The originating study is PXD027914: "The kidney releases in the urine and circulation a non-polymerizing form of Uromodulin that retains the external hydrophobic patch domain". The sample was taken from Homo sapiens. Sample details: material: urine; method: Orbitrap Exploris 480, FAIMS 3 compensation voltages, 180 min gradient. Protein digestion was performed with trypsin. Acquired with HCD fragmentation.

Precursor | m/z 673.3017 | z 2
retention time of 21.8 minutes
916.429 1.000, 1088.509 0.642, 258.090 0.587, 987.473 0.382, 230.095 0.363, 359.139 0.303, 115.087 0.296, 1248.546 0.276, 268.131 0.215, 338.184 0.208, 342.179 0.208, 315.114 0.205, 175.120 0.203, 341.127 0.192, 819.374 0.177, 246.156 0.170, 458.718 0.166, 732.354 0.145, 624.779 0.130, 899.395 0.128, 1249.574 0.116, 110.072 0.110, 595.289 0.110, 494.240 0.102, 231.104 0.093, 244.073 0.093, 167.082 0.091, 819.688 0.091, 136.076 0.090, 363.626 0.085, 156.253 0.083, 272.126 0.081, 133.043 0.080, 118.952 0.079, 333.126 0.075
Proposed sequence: PC[+57.0215]TAPSHQEYR
Confidence: 99%
Theoretical neutral mass: 1344.5881 Da | Precursor error: +0.6 ppm | Bond coverage: 9 of 10 | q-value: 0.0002 | Taxon: Homo sapiens | Precursor neutral mass: 1344.589 Da | Residues whose order the peaks leave open: Q8-E9
Peak identities: {"immonium H": 110.07, "immonium C(cam)": 133.04, "immonium Y": 136.08, "y1": 175.12, "a2": 230.10, "b2": 258.09, "int(C[+57.0215]TA-H2O)": 315.11, "int(C[+57.0215]TA)": 333.13, "y2": 338.18, "b3-H2O": 341.13, "b3": 359.14, "y7++": 458.72, "y8++": 494.24, "y4": 595.29, "y10++": 624.78, "y5": 732.35, "y6": 819.37, "y7-NH3": 899.40, "y7": 916.43, "y8": 987.47, "y9": 1088.51, "y10": 1248.55}